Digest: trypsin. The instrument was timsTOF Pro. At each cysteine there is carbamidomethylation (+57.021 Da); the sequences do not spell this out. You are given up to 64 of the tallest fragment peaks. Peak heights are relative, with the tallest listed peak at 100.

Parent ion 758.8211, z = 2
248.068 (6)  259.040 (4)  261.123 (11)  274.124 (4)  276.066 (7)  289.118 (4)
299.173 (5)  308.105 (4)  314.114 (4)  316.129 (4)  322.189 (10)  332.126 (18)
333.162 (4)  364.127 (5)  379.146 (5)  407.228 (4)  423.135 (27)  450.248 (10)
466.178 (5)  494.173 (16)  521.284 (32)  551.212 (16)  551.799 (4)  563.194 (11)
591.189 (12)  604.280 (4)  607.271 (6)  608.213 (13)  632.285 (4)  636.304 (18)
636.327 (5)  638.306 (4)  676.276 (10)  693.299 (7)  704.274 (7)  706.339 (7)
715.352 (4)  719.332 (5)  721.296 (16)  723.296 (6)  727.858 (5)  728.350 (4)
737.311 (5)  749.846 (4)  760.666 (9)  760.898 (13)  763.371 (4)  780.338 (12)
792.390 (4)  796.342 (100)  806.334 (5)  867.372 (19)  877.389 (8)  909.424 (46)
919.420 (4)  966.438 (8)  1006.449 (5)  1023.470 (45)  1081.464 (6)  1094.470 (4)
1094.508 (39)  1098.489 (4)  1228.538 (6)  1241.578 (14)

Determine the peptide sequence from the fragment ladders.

The precursor sits at m/z 758.8211 with charge 2+, so the neutral mass is 1515.628 Da.

y ladder (C-terminus first), start = water + proton (19.018):
y2 322.189: +303.171 = possibly F + R
y3 450.248: +128.059 = Q
y4 521.284: +71.036 = A
y5 636.304: +115.020 = D
y6 796.342: +160.038 = C(+57.02)
y7 909.424: +113.082 = L/I
y8 1023.470: +114.046 = N
y9 1094.508: +71.038 = A
y10 1241.578: +147.070 = F
The last y ion falls 275.06 short of MH+, which corresponds to possibly C(+57.02) + D

b series, read from the N-terminus, beginning at a proton (1.007):
b2 276.066: +275.059 = possibly C(+57.02) + D
b3 423.135: +147.069 = F
b4 494.173: +71.038 = A
b5 608.213: +114.040 = N
b6 721.296: +113.083 = L/I

What the steps support is {275.059}FANLCDAQ{303.171}; they leave the rest open. Each L may be isoleucine.

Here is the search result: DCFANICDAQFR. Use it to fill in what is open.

Gap 275.059 -> DC[+57.0215] (275.058)
Gap 303.171 -> FR (303.170)
Whole peptide: calculated 1515.623 Da, measured 1515.628.

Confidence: 0.99
Peak assignments: a2 248.068, IC internal 274.124, b2 276.066, ANI internal 299.173, CF internal 308.105, y2 322.189, CFA internal 379.146, b3 423.135, y3 450.248, a4 466.178, b4 494.173, y4 521.284, b5-NH3 591.189, b5 608.213, y5 636.304, b6-NH3 704.274, b6 721.296, y6 796.342, y7 909.424, y8-NH3 1006.449, y8 1023.470, y9 1094.508, y10 1241.578